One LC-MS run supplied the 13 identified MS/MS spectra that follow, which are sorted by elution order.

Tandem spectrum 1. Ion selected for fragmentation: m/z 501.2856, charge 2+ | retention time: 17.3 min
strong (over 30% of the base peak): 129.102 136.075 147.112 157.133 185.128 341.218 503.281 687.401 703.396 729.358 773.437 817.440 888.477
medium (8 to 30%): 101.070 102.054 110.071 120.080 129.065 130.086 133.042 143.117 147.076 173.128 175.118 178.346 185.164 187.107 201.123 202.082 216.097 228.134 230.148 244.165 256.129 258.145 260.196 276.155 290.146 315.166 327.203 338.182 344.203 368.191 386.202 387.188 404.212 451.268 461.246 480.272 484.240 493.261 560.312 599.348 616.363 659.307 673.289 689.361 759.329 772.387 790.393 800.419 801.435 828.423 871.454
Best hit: LANSIVQEK [99%]
Elemental formula: C43H76N12O15
Order taken from the database: none
Annotated peaks:
101.070	immonium Q
102.054	immonium E
129.102	y1-H2O
130.086	y1-NH3
147.112	y1
157.133	a2
185.128	b2
258.145	y2-H2O
276.155	y2
315.166	int(NSI)
341.218	int(IVQ)
368.191	b4-H2O
386.202	b4
387.188	y3-NH3
404.212	y3
503.281	y4
616.363	y5
703.396	y6
800.419	y7-NH3
817.440	y7
871.454	y8-NH3
888.477	y8

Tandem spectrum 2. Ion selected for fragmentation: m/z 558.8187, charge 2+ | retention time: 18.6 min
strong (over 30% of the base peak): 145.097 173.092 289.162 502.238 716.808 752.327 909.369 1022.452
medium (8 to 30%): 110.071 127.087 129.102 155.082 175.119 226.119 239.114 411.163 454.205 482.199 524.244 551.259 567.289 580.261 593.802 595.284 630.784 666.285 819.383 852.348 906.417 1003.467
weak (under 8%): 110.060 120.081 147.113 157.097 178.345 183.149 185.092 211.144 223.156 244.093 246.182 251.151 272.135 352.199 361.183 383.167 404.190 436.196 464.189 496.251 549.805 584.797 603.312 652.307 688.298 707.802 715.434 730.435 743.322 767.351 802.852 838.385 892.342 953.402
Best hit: DSAKEIINVK [90%]
Elemental formula: C48H85N13O17
Order taken from the database: D1-K4, E5-N8
Annotated peaks:
129.102	y1-H2O
147.113	y1
246.182	y2
549.805	precursor-H2O++
715.434	y6

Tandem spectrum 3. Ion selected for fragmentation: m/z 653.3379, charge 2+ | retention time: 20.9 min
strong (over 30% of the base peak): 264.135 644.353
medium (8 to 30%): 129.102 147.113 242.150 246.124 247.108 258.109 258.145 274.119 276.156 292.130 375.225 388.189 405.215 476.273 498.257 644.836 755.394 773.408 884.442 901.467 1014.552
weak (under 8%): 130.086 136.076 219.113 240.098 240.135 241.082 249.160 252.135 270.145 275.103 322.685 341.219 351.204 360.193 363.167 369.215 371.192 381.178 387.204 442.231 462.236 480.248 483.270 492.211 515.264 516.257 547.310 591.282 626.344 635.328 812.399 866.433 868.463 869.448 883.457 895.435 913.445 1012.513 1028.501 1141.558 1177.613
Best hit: QYIQEPATVEK [99%]
Elemental formula: C58H92N14O20
Order taken from the database: none
Annotated peaks:
129.102	y1-H2O
130.086	y1-NH3
136.076	immonium Y
147.113	y1
240.098	int(QE-H2O)
242.150	int(IQ)
252.135	int(PAT-H2O)
258.109	int(QE)
258.145	y2-H2O
264.135	a2
270.145	int(PAT)
274.119	b2-H2O
275.103	b2-NH3
276.156	y2
292.130	b2
322.685	y6++
369.215	int(PATV)
371.192	int(IQE)
375.225	y3
387.204	y7++
388.189	b3-NH3
405.215	b3
442.231	y8-H2O++
476.273	y4
498.257	int(PATVE)
515.264	b4-H2O
547.310	y5
755.394	y7-H2O
773.408	y7
812.399	b7-H2O
883.457	y8-H2O
884.442	y8-NH3
901.467	y8
913.445	b8-H2O
1012.513	b9-H2O
1014.552	y9
1141.558	b10-H2O
1177.613	y10

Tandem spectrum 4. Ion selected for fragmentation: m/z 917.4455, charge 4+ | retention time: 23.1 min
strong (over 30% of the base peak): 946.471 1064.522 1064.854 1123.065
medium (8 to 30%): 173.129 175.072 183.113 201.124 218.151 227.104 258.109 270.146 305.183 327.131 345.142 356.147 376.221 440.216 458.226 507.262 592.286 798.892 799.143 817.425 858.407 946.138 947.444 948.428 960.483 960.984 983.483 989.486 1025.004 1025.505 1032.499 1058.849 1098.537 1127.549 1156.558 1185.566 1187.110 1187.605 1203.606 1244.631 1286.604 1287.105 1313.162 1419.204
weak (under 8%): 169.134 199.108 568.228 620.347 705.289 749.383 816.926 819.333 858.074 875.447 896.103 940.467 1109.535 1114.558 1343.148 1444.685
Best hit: LSSSTPEEPDHNKPVEGTETATRPATNAELMASAK [90%]
Elemental formula: C152H248N44O59S
Order taken from the database: L1-S2, S3-T5, P6-E8, P9-D10, H11-N12, P14-V15, G17-E19, T20-R23, P24-A28, A34-K35
Annotated peaks:
173.129	a2
183.113	b2-H2O
201.124	b2
218.151	y2
270.146	b3-H2O
305.183	y3
356.147	int(PEE)
376.221	y4
458.226	b5-H2O
507.262	y5
568.228	int(PEEPD)
592.286	int(PDHNK)
620.347	y6
705.289	int(PEEPDH)
749.383	y7
816.926	y16++
817.425	y16++ M+1
875.447	y25+++
946.138	y27+++
946.471	y27+++ M+1
960.483	y19++
960.984	y19++ M+1
1025.004	y20++
1025.505	y20++ M+1
1064.522	y30+++
1064.854	y30+++ M+1
1114.558	y22-NH3++
1123.065	y22++
1187.110	y23++
1187.605	y23++ M+1
1203.606	y12

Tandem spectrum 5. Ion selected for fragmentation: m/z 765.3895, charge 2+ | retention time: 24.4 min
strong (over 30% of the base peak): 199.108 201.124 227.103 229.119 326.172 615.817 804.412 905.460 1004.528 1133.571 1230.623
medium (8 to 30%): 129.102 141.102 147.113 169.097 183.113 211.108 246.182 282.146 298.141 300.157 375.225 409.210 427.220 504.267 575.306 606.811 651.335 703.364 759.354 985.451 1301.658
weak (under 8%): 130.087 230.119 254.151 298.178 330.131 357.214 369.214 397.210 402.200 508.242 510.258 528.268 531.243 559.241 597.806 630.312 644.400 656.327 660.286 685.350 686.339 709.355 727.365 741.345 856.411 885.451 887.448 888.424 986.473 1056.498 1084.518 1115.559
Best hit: EVAPEVTTQAEEVK [99%]
Elemental formula: C65H108N16O26
Order taken from the database: E1-V2
Annotated peaks:
129.102	y1-H2O
130.087	y1-NH3
141.102	int(AP-CO)
147.113	y1
169.097	int(AP)
199.108	int(PE-CO)
201.124	a2
211.108	b2-H2O
227.103	int(PE)
229.119	b2
246.182	y2
282.146	b3-H2O
298.141	int(APE)
300.157	b3
326.172	int(PEV)
330.131	int(AEE)
357.214	y3-H2O
369.214	a4
375.225	y3
397.210	b4
402.200	int(TTQA)
427.220	int(PEVT)
504.267	y4
508.242	b5-H2O
528.268	int(PEVTT)
575.306	y5
606.811	y11-H2O++
615.817	y11++
651.335	y12++
656.327	int(PEVTTQ)
685.350	y6-H2O
686.339	y6-NH3
703.364	y6
804.412	y7
887.448	y8-H2O
905.460	y8
1004.528	y9
1115.559	y10-H2O
1133.571	y10
1230.623	y11
1301.658	y12

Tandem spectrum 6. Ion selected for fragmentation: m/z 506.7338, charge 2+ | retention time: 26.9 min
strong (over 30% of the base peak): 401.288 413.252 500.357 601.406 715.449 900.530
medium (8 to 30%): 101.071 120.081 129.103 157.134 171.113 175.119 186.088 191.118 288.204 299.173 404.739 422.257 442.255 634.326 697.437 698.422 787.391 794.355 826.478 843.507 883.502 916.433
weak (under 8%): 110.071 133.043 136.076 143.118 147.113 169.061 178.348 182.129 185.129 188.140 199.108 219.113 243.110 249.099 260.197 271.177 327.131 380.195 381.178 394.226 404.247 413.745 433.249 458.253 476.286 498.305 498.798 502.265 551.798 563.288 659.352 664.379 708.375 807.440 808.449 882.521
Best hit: AFC[+57.0215]AGMDIK [90%]
Elemental formula: C43H69N11O13S2
Order taken from the database: A1-F2, G5-D7
Annotated peaks:
120.081	immonium F
129.103	y1-H2O
133.043	immonium C(cam)
147.113	y1
191.118	a2
219.113	b2
260.197	y2
563.288	y5
634.326	y6
794.355	y7

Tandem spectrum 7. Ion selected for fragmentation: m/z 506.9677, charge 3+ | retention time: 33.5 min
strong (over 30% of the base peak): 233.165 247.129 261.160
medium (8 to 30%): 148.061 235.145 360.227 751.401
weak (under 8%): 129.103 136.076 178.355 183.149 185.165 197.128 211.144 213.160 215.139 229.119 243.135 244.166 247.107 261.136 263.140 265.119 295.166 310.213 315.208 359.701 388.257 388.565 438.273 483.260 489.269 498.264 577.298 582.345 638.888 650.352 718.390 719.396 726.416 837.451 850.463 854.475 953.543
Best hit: ELLPLVQPEQKPK [90%]
Elemental formula: C70H119N17O20
Order taken from the database: E1-L2, P4-L5, P8-K11, P12-K13
Annotated peaks:
129.103	y1-H2O
215.139	a2
243.135	b2
244.166	y2
388.565	y10+++
582.345	y10++
638.888	y11++
726.416	y6
837.451	y7-NH3
854.475	y7
953.543	y8

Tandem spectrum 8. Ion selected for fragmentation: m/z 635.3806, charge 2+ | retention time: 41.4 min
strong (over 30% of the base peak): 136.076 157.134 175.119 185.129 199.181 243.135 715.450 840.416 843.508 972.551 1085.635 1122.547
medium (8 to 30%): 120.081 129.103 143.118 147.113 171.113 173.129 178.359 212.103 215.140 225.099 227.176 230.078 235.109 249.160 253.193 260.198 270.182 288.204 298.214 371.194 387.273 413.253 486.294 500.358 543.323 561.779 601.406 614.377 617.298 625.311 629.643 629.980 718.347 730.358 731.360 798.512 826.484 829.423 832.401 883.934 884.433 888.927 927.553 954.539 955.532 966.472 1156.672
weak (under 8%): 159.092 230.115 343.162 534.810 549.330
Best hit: LALEQNTLVIR [99%]
Elemental formula: C56H100N16O17
Order taken from the database: none
Annotated peaks:
157.134	a2
175.119	y1
185.129	b2
215.140	int(TL)
243.135	int(LE)
288.204	y2
298.214	b3
371.194	int(LEQ)
387.273	y3
413.253	y7-H2O++
500.358	y4
534.810	y9-NH3++
543.323	y9++
601.406	y5
715.450	y6
826.484	y7-NH3
843.508	y7
954.539	y8-H2O
955.532	y8-NH3
972.551	y8
1085.635	y9
1156.672	y10

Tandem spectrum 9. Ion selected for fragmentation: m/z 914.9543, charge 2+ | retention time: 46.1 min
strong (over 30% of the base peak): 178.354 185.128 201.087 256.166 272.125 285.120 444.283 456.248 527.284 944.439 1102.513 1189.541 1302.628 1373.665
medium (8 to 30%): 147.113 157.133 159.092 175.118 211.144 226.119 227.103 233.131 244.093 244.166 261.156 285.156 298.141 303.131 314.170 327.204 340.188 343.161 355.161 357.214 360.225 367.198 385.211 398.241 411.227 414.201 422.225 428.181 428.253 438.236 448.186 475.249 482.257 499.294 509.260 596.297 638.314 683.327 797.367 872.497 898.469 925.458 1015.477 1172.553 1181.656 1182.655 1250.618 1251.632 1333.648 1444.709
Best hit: AEALAALSSAFNSSSSSTK [99%]
Elemental formula: C76H125N21O31
Order taken from the database: A1-E2, S16-T18
Annotated peaks:
147.113	y1
157.133	int(AL-CO)
185.128	int(AL)
201.087	b2
256.166	int(ALA)
272.125	b3
314.170	int(EAL)
327.204	int(ALAA)
357.214	a4
367.198	b4-H2O
385.211	b4
422.225	y4
428.253	a5
438.236	b5-H2O
456.248	b5
499.294	a6
509.260	y5
527.284	b6
596.297	y6
683.327	y7
797.367	y8
944.439	y9
1015.477	y10
1102.513	y11
1189.541	y12
1302.628	y13
1373.665	y14
1444.709	y15

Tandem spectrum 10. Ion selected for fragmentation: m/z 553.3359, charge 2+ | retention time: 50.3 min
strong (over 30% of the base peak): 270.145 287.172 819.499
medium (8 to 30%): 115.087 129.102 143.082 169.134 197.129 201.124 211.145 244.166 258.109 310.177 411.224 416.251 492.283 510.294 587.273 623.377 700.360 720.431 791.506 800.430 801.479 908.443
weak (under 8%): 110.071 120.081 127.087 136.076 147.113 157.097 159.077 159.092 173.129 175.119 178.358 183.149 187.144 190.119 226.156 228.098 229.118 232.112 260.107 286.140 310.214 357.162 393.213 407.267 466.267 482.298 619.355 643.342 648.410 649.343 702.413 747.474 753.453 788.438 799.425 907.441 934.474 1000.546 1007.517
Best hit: GTSLVIQFIK [90%]
Elemental formula: C52H88N12O14
Order taken from the database: G1-T2, S3-L4, I6-Q7, F8-I9
Annotated peaks:
120.081	immonium F
129.102	y1-H2O
147.113	y1
159.077	b2
228.098	b3-H2O
407.267	y3
648.410	y5
747.474	y6

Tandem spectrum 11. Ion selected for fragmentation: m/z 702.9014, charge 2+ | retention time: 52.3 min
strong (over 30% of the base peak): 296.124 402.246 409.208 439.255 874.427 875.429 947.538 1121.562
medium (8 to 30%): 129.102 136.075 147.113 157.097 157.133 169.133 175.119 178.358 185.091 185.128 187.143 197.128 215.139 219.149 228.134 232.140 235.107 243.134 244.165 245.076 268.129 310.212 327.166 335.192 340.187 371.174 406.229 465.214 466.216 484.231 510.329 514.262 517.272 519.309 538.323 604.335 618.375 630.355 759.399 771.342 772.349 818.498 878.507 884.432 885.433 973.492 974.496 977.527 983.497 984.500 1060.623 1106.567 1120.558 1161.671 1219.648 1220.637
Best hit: AATTLESLVLASTK [90%]
Elemental formula: C61H109N15O22
Order taken from the database: A1-T3, S7-L8, S12-T13
Annotated peaks:
129.102	y1-H2O
147.113	y1
327.166	b4-H2O
335.192	y3
406.229	y4
519.309	y5
618.375	y6
818.498	y8
947.538	y9
1060.623	y10
1161.671	y11
Probably mixed in: AKENAPC[+57.0215]IVFVDEIDAVGR (3+), giving y1 175.119, y2 232.140, y4 402.246, b5 514.262, y5 517.272, y6 630.355, y7 759.399, b7 771.342, y8 874.427, b8 884.432, y9 973.492, b9 983.497, y10 1120.558

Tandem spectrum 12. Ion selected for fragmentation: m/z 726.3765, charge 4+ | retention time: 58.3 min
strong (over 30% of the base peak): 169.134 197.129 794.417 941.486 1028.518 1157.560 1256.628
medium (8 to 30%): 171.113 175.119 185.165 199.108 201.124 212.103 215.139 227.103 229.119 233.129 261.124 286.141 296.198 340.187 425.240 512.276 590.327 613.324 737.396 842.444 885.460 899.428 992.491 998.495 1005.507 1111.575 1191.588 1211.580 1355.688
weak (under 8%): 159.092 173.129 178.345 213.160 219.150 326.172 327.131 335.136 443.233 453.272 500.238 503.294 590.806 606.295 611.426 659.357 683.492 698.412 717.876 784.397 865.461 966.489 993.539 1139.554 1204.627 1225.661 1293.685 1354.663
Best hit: GLDIPNVDLVIHYELPNDPETFVHR [90%]
Elemental formula: C132H200N34O40
Order taken from the database: G1-L2, I4-L15, P16-D18, P19-E20, T21-H24
Annotated peaks:
171.113	b2
175.119	y1
286.141	b3
443.233	y7++
606.295	y10++
659.357	y5
885.460	y7
1211.580	y10
1355.688	b24-H2O++

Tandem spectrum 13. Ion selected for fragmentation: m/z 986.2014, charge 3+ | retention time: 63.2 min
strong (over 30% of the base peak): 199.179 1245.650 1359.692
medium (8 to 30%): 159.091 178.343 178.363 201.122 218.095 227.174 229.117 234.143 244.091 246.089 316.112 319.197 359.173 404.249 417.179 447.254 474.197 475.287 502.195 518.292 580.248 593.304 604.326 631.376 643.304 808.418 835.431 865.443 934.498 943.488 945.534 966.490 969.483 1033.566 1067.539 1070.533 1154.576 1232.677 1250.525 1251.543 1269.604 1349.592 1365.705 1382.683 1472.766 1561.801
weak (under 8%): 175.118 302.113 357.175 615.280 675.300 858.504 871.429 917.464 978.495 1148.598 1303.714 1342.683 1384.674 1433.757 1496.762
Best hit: IISAQDQLVEVAKEEASSISNIIAQATK [90%]
Elemental formula: C127H218N34O46
Order taken from the database: S3-K13, S17-I19, N21-I22, A26-K28
Annotated peaks:
199.179	a2
227.174	b2
319.197	y3
357.175	int(DQL)
447.254	y4
518.292	y5
631.376	y6
858.504	y8
945.534	y9
1232.677	y12
1303.714	y13
1365.705	y26++
1561.801	y15

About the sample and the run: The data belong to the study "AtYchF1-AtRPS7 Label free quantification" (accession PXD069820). Sample origin: Arabidopsis thaliana. Label-free proteomics of Arabidopsis seedlings overexpressing AtYchF1 or AtRPS7 in their respective knockdown mutant backgrounds. Lines expressing interaction-deficient mutant forms are included to assess the functional significance of the YchF1–RPS7 interaction, with Columbia wild type as a control. Sample details: material: whole seedlings; time: 11 days old. Digest: trypsin. The fragmentation method was HCD, and the measurements were made on Orbitrap Fusion Lumos.